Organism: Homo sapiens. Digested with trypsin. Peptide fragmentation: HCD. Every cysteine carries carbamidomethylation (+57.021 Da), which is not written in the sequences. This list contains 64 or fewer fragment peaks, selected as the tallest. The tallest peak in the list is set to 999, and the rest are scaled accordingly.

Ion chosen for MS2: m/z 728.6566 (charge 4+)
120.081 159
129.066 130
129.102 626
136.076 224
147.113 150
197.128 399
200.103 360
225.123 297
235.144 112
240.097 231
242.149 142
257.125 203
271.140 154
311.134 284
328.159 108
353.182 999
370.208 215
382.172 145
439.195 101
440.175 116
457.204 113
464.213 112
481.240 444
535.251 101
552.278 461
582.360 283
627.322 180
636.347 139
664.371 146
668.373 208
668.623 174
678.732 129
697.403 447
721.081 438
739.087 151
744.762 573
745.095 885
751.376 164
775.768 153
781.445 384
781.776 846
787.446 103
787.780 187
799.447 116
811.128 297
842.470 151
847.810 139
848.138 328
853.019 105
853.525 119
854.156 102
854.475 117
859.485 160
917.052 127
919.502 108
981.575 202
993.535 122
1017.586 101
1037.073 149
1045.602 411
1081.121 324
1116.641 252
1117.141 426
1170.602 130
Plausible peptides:
* (-17.03)-QLQQAQAAGAEQEVEKFTKRLVKVTK | strong
PTMs: cyclisation to pyroglutamate on the N-terminus | Molecular formula: C128H215N37O40 | Share of listed intensity explained: 63% | Bond coverage: 11 of 25 | From protein: Flap endonuclease 1 (FEN1, P39748) | Location: 110-135 | Order not shown by the fragments: Q1-L2, G9-A10, E13-T25
Annotation:
- y1, 147.11
- y14 2+, 853.02
- y15 2+, 917.05
- y16 2+, 981.58
- y18 2+, 1045.60
- y18 3+, 697.40
- y19 2+, 1081.12
- y19 3+, 721.08
- y20 2+, 1116.64
- y20 3+, 744.76
- y21 3+, 787.45
- y22 3+, 811.13
- b2, 225.12
- b3, 353.18
- b4, 481.24
- b5, 552.28
- b7, 751.38
- y1-H2O, 129.10
- b4-NH3, 464.21
- b5-NH3, 535.25
- a2, 197.13
- internal AG, 129.07
- internal QA, 200.10
- internal LQ, 242.15
- internal QQ, 257.13
- internal AQA, 271.14
- internal QQA, 328.16
- internal LQQ, 370.21
- imm(F), 120.08
- y20 3+ isotope, 745.10
- y21 3+ isotope, 787.78
- y14 2+ isotope, 853.53
- y20 2+ isotope, 1117.14